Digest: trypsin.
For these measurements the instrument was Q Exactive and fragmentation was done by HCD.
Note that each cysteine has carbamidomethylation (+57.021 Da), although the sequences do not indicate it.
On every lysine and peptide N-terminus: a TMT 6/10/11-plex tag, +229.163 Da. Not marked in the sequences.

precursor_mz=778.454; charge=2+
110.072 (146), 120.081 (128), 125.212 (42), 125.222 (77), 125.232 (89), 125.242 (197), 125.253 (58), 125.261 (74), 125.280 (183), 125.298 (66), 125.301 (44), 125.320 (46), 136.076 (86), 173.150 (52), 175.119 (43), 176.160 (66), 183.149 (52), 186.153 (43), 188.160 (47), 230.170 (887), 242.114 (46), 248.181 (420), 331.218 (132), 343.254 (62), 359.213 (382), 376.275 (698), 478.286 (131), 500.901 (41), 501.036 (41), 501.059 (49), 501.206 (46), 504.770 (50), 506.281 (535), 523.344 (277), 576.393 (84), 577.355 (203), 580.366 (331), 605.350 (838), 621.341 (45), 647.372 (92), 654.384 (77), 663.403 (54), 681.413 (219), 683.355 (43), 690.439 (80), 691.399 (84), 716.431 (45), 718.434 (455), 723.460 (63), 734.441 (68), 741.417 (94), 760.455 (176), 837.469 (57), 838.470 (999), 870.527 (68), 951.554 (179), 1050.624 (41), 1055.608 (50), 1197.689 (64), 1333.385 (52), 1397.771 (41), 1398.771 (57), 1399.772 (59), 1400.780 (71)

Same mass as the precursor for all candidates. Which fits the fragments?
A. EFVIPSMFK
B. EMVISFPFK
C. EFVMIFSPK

Option A. b and y ion matches: 12 for A, 4 for B and 7 for C.

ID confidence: 0.99
Peak identities: F immonium 120.08 | cleaved tag 230.17 | a1 331.22 | b1 359.21 | y1 376.28 | a2 478.29 | b2 506.28 | y2 523.34 | a3 577.36 | b3 605.35 | y3 654.38 | a4 690.44 | b4 718.43 | y4 741.42 | y5 838.47 | y6 951.55 | y7 1050.62 | y8 1197.69